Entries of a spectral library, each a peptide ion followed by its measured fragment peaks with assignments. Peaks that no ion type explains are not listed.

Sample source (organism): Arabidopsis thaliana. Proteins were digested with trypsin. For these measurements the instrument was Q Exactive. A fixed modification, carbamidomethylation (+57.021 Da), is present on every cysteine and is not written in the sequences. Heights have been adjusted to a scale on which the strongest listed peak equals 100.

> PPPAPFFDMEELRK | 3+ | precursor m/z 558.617
120.081 100 immonium F
129.103 21 y(1)-H2O+
130.087 3 y(1)-NH3+
141.102 7 int PA-CO
147.113 10 y(1)+
169.098 10 int PA
195.112 9 b(2)+
217.134 23 int PF-CO
245.128 16 int PF
266.150 20 int PPA
363.203 69 b(4)+
416.299 22 y(3)+
507.221 15 int PFFD
510.270 17 int PPAPF
545.343 26 y(4)+
579.325 5 a(6)+
607.322 28 b(6)+
656.316 16 y(10)++
656.821 16 y(10)++ iso1
657.348 5 y(5)-NH3+
674.382 41 y(5)+
805.425 35 y(6)+
869.418 8 b(8)+
920.450 34 y(7)+
1067.522 26 y(8)+
1311.637 10 y(10)+
How sure: 99%